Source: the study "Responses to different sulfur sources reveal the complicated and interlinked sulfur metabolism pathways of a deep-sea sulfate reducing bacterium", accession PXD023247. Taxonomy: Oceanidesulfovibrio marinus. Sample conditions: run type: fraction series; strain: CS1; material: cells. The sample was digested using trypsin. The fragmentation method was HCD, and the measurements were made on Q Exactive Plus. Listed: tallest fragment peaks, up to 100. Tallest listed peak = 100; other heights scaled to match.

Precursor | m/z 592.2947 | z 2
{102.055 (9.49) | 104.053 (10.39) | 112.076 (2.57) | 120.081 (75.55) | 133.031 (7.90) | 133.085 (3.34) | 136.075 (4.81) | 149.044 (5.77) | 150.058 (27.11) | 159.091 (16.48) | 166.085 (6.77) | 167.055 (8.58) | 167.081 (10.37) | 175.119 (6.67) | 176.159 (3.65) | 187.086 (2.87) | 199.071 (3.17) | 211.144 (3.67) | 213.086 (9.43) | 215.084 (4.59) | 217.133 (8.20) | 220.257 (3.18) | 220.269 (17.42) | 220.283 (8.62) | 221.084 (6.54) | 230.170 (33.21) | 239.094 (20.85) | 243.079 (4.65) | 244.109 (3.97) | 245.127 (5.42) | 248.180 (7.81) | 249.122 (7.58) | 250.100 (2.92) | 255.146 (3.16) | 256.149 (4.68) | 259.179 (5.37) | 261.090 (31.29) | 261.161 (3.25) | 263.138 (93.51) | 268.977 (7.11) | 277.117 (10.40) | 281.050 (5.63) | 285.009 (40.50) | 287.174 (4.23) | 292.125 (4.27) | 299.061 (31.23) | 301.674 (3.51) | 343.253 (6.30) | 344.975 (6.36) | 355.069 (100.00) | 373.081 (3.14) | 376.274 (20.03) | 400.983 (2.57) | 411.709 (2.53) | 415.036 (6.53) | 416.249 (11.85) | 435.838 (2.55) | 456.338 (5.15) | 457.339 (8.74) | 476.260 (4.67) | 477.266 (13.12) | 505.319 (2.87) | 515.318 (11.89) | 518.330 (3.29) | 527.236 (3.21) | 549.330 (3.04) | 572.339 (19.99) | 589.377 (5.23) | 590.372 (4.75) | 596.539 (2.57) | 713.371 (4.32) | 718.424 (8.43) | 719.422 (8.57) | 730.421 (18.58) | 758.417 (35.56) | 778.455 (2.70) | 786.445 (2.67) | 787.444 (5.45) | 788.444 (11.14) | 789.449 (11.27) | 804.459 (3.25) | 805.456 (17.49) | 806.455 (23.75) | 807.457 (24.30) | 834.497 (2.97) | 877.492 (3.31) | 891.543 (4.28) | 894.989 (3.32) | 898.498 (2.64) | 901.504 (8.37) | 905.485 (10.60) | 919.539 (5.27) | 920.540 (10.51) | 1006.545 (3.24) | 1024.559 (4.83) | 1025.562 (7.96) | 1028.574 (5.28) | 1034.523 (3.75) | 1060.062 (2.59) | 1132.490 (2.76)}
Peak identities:
150.06,y1 +M
416.25,b1 +(tmt)-W
515.32,b2 +V
572.34,b3 +G
758.42,b4 +W
905.49,b5 +F
1034.52,b6 +E
261.09,y2-H2O
730.42,a4
877.49,a5
102.06,immonium E
104.05,immonium M
120.08,immonium F
159.09,immonium W
230.17,intact tag
Sequences that fit:
1) (tmt)-WVGWFEM | 95%
PTMs: a TMT 6/10/11-plex tag on the N-terminus; Theoretical neutral mass: 1182.5735 Da; Mass error: +1.1 ppm; Intensity explained: 29%; Backbone bonds with an ion: 6 of 6; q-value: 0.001; Organism: Oceanidesulfovibrio marinus; Cleavage: one end was not made by the enzyme; Order not shown by the fragments: none